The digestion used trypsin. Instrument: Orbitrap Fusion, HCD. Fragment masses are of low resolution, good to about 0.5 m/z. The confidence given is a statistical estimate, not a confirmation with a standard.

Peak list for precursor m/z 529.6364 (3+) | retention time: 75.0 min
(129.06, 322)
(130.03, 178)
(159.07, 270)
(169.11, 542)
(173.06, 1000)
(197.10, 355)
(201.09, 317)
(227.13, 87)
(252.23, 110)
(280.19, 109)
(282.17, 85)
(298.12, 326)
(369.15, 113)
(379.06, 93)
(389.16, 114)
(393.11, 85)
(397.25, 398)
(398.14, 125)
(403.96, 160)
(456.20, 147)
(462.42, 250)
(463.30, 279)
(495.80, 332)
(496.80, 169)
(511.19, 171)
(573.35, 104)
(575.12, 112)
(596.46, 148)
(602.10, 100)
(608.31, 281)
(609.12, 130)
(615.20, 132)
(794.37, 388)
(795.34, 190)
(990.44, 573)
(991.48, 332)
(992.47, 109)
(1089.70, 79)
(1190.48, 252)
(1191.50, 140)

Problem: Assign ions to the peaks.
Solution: 608.31 is y5; 794.37 is y6; 990.44 is y8; 495.80 is y8 2+; 1089.70 is y9; 1190.48 is y10; 201.09 is b2; 298.12 is b3; 129.06 is y1-H2O; 280.19 is b3-H2O; 173.06 is a2; 397.25 is b8 2+ or b4; 159.07 is W immonium; 609.12 is y5 iso1; 795.34 is y6 iso1; 991.48 is y8 iso1; 1191.50 is y10 iso1

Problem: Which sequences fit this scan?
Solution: {"SLPVTVPVWGFKEK": "high, 99%"}

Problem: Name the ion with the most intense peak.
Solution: The identity of the m/z 173.06 peak is a2: the first 2 residues (SL), charge 1+, minus CO.

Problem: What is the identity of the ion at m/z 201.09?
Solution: m/z 201.09 = b2; the first 2 residues (SL), charge 1+.

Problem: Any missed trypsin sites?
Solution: missed=1; after K12.